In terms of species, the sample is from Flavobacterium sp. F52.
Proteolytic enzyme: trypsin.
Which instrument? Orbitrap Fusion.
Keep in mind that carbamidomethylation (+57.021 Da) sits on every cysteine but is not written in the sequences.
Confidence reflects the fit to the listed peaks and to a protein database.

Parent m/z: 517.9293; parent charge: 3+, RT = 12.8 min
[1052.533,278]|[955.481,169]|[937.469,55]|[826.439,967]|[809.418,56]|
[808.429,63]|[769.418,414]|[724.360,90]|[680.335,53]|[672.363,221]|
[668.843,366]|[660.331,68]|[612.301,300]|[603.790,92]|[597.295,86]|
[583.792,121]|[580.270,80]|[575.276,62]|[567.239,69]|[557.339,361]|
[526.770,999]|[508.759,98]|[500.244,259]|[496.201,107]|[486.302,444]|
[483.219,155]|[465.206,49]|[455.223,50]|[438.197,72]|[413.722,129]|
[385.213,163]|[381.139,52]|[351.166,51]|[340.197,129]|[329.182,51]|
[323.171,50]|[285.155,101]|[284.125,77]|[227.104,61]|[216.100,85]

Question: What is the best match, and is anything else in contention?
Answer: SQIGNPEGPDAPNKK, very strong, 99%

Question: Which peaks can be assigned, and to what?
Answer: {"y4": 486.302, "y5": 557.339, "y6": 672.363, "y7": 769.418, "y7^2+": 385.213, "y8": 826.439, "y8^2+": 413.722, "y9": 955.481, "y10": 1052.533, "y10^2+": 526.770, "y11^2+": 583.792, "y12^2+": 612.301, "y13^2+": 668.843, "b2": 216.100, "b3": 329.182, "b5": 500.244, "b6": 597.295, "y8-18": 808.429, "y8-17": 809.418, "y9-18": 937.469, "y11-17^2+": 575.276, "y12-17^2+": 603.790, "y13-17^2+": 660.331, "y14-17^2+": 724.360, "b5-17": 483.219, "b6-17": 580.270, "internal-PE": 227.104, "internal-PEG": 284.125, "internal-IGN": 285.155, "internal-PNK": 340.197, "internal-PEGPD": 496.201, "internal-PEGPDA": 567.239}

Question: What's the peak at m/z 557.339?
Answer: The signal at m/z 557.339 corresponds to y5, namely the last 5 residues (APNKK), charge 1+.

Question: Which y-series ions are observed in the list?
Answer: y4, y5, y6, y7, y8, y9, y10, y11, y12 and y13.

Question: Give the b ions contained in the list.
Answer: b2, b3, b5 and b6.